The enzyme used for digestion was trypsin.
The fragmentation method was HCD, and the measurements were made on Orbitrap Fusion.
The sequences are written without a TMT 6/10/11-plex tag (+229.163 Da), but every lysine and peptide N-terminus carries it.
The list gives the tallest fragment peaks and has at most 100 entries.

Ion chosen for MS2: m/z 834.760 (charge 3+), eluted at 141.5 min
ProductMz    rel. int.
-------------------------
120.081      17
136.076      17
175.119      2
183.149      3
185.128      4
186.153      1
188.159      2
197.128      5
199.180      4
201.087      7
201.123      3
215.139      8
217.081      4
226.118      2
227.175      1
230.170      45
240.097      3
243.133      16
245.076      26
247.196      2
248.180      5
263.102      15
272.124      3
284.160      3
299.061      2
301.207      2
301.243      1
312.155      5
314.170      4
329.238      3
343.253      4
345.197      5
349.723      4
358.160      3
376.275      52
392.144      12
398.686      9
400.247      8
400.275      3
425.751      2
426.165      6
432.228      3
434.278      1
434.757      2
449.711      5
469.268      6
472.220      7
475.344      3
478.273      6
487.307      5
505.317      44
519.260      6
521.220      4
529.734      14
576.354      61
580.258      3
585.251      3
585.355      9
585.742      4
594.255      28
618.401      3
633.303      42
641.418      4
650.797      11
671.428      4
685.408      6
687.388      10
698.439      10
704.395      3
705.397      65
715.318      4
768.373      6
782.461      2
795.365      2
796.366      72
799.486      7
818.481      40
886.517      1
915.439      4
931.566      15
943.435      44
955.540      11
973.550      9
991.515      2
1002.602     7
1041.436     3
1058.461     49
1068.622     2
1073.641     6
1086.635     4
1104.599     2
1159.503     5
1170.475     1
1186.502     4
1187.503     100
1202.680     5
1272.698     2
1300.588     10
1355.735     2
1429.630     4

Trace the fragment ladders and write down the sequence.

In neutral form, the 3+ precursor at m/z 834.760 has a mass of 2501.258 Da.

With water plus a proton (19.018) as the starting point, the y ladder from the C-terminus reads:
y1 376.275: +357.257 = K(+229.16)
y2 505.317: +129.042 = E
y3 576.354: +71.037 = A
y4 705.397: +129.043 = E
y5 818.481: +113.084 = L/I
y6 931.566: +113.085 = L/I
y7 1002.602: +71.036 = A
y8 1073.641: +71.039 = A
y9 1202.680: +129.039 = E
How far from the last y ion to MH+? 1299.59 = an unresolved gap

Reading the b ions from the N-terminus, with a proton (1.007) as the start:
b1 345.197: +344.190 = D with the terminal +229.16
b2 432.228: +87.031 = S
b3 519.260: +87.032 = S
b4 633.303: +114.043 = N
b5 796.366: +163.063 = Y
b6 943.435: +147.069 = F
b7 1058.461: +115.026 = D
b8 1187.503: +129.042 = E
b9 1300.588: +113.085 = L/I
b10 1429.630: +129.042 = E

The match is DSSNYFDEIEAALLEAEK (calculated mass 2501.258 Da). The ladders do not distinguish L from I.

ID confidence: 99%
Annotation: 120.081: Imm-F, 136.076: Imm-Y, 185.128: AL internal, 199.180: LL-CO internal, 201.087: EA internal, 215.139: EI-CO internal, 217.081: DE-CO internal, 227.175: LL internal, 230.170: intact tag, 243.133: EI internal, 245.076: DE internal, 263.102: FD internal, 272.124: EAA internal, 314.170: IEA internal, 345.197: b1, 358.160: DEI internal, 376.275: y1, 392.144: FDE internal, 426.165: YFD internal, 432.228: b2, 487.307: y2-H2O, 505.317: y2, 519.260: b3, 576.354: y3, 633.303: b4, 687.388: y4-H2O, 705.397: y4, 768.373: a5, 796.366: b5, 818.481: y5, 915.439: a6, 931.566: y6, 943.435: b6, 1002.602: y7, 1041.436: b7-NH3, 1058.461: b7, 1073.641: y8, 1159.503: a8, 1170.475: b8-NH3, 1187.503: b8, 1202.680: y9, 1300.588: b9, 1429.630: b10